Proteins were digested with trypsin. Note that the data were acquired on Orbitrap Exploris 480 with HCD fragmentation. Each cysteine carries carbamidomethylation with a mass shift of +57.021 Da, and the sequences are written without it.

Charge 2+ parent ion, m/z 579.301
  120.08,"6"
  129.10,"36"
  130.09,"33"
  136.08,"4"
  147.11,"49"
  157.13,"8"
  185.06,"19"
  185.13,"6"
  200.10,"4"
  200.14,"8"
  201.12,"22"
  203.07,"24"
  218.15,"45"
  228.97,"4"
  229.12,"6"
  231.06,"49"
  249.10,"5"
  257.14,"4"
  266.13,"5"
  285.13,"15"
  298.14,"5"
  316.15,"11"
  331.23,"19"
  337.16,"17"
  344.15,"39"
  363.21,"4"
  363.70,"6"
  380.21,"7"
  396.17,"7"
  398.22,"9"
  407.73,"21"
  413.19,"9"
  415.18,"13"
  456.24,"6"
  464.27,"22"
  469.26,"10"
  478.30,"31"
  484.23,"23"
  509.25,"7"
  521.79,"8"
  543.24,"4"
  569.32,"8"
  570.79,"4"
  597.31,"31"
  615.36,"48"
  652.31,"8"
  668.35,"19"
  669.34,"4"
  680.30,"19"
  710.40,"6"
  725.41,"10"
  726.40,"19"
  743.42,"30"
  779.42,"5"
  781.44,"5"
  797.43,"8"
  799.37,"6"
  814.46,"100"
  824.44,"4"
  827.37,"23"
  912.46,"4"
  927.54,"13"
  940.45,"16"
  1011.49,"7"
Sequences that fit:
1. DDIAQHFLAK, confident
Modified residues: none
Intensity explained: 84%
Bonds covered: 9 of 9
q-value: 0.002
Neutral mass: 1156.587 Da
Termini: one end was not made by the enzyme
Residues whose order the peaks leave open: none
Interpreted peaks: 120.08 is Imm-F | 129.10 is y1-H2O | 130.09 is y1-NH3 | 147.11 is y1 | 157.13 is int IA-CO | 185.13 is int IA | 200.10 is int AQ | 200.14 is y2-H2O | 201.12 is y2-NH3 | 203.07 is a2 | 218.15 is y2 | 229.12 is int DI | 231.06 is b2 | 257.14 is int HF-CO | 266.13 is int QH | 285.13 is int HF | 316.15 is a3 | 331.23 is y3 | 337.16 is int AQH | 344.15 is b3 | 363.70 is y6-NH3^2 | 398.22 is int HFL | 407.73 is y7^2 | 413.19 is int QHF | 415.18 is b4 | 464.27 is y8^2 | 469.26 is int HFLA | 478.30 is y4 | 484.23 is int AQHF | 521.79 is y9^2 | 543.24 is b5 | 570.79 is precursor-NH3^2 | 615.36 is y5 | 652.31 is a6 | 680.30 is b6 | 726.40 is y6-NH3 | 743.42 is y6 | 797.43 is y7-NH3 | 799.37 is a7 | 814.46 is y7 | 827.37 is b7 | 912.46 is a8 | 927.54 is y8 | 940.45 is b8 | 1011.49 is b9